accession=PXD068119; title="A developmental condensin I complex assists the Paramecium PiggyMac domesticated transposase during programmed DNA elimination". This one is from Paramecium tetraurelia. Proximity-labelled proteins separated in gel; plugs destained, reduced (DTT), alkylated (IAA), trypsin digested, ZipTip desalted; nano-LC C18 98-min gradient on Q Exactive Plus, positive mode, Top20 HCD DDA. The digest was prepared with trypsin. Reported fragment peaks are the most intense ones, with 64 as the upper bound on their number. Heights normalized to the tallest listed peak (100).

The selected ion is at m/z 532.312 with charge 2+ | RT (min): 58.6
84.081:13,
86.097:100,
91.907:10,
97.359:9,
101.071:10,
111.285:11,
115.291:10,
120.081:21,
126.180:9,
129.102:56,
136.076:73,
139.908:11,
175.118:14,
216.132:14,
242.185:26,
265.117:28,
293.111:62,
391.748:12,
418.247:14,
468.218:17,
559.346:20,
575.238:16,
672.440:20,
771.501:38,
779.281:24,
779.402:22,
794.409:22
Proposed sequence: YEVLLTGLR
Reliability: 98%
Could also be: n/a
Molecular formula: C49H82N12O14
Protein match: Protein SEY1 homolog 2 (GSPATT00022700001, A0E2L1)
Position in protein: 504-512
Neutral mass: 1062.609 Da
Residues the ladder does not order: Y1-E2, L5-L8
Fragment annotation: 175.118 (y1); 559.346 (y5); 672.440 (y6); 771.501 (y7); 293.111 (b2); 265.117 (a2); 86.097 (imm(L/I)); 136.076 (imm(Y))